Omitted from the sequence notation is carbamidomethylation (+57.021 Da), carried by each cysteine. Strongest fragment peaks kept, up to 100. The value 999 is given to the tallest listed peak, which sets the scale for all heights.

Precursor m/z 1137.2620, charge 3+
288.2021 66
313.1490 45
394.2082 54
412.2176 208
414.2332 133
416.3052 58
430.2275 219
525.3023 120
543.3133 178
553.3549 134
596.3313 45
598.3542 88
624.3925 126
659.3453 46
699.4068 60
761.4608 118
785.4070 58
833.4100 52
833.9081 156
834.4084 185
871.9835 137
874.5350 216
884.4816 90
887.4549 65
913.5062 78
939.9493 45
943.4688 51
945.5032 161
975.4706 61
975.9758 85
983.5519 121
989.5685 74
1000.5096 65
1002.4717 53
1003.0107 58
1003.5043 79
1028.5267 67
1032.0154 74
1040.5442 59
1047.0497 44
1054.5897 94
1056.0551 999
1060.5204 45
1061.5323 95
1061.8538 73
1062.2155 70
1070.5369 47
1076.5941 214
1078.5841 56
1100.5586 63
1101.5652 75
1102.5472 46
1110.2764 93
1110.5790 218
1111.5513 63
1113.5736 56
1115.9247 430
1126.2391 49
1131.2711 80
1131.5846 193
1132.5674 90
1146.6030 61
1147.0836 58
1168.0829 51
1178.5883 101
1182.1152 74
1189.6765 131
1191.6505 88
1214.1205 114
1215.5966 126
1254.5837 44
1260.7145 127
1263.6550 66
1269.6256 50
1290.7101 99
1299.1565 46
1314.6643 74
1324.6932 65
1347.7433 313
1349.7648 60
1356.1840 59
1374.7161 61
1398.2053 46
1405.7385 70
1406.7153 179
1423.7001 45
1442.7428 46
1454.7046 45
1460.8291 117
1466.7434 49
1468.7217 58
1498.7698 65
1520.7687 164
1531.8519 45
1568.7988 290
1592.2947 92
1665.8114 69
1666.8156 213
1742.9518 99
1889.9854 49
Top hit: KVADALTNAVAHVDDM(ox)PNALSALSDLHAHKLR, 99%
Mods: oxidation on M16
Precursor error: +2.0 ppm
Explained intensity: 54%
Cleavages seen: 25 of 31
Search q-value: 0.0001
From protein: Hemoglobin subunit alpha (HBA1, P69905)
Residues: 62-93
Taxon: Homo sapiens
Order not fixed by the main ion series: K1-V2, A3-D4, A5-L6, P17-N18, H29-K30, L31-R32
Matched peaks:
288.20: y2
553.35: y4
624.39: y5
761.46: y6
874.54: y7
989.57: y8
1076.59: y9
1189.68: y10
1260.71: y11
1347.74: y12
1460.83: y13
1531.85: y14
1742.95: y16
871.98: y16++
1889.99: y17
945.50: y17++
1003.01: y18++
1060.52: y19++
1178.59: y21++
1214.12: y22++
1263.66: y23++
1299.16: y24++
1356.18: y25++
1406.72: y26++
1498.77: y28++
1061.53: y30+++
414.23: b4
598.35: b6
699.41: b7
884.48: b9
983.55: b10
1054.59: b11
1191.65: b12
596.33: b12++
1290.71: b13
1405.74: b14
1520.77: b15
834.41: b16++
939.95: b18++
975.47: b19++
1032.02: b20++
913.51: y17-CH4SO++
1028.53: y19-CH4SO++
1101.57: y20-NH3++
1182.12: y22-CH4SO++
1374.72: y26-CH4SO++
1398.21: y26-NH3++
1102.55: b22-NH3++
1115.92: precursor-CH4SO+++
1131.27: precursor-H2O+++
1131.58: precursor-NH3+++
975.98: b19++ 13C
1003.50: y18++ 13C

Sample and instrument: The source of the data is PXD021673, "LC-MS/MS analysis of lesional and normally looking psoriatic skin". Species sampled: Homo sapiens. Sample conditions: material: healthy skin; clinical group: healthy volunteer. Protease: trypsin. Recorded with HCD fragmentation (instrument: Q Exactive).